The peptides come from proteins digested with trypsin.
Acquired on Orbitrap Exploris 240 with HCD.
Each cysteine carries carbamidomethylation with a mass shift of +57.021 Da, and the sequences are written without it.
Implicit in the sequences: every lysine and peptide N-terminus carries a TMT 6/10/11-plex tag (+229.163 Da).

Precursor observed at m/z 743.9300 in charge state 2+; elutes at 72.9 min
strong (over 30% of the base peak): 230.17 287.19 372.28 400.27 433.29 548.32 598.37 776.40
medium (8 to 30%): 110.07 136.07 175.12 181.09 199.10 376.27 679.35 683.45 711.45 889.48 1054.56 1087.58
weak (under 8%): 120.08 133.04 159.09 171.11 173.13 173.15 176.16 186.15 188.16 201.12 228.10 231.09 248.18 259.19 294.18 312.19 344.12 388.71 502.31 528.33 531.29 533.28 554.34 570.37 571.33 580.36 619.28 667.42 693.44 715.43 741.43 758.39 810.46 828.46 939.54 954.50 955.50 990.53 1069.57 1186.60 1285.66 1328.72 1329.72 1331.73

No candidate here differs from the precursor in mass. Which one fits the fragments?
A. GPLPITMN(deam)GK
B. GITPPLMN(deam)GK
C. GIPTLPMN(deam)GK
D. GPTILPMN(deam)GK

Option: C; peptide: GIPTLPMN(deam)GK. Matched b and y ion counts: 8 for A, 11 for B, 15 for C and 12 for D.

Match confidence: 99%
Labelled peaks:
433.29  y2
776.40  y5
400.27  b2
372.28  a2
287.19  b1
230.17  tag ion
548.32  y3
598.37  b4
1087.58  y8
711.45  b5
376.27  y1
683.45  a5
1054.56  b8
199.10  PT internal
181.09  PT-H2O internal
679.35  y4
889.48  y6
259.19  a1
570.37  a4
294.18  IPT-H2O internal
580.36  b4-H2O
344.12  PMN(deam) internal
693.44  b5-H2O
990.53  y7
1069.57  y8-H2O
171.11  PT-CO internal
531.29  y3-NH3
939.54  b7
312.19  IPT internal
388.71  y5++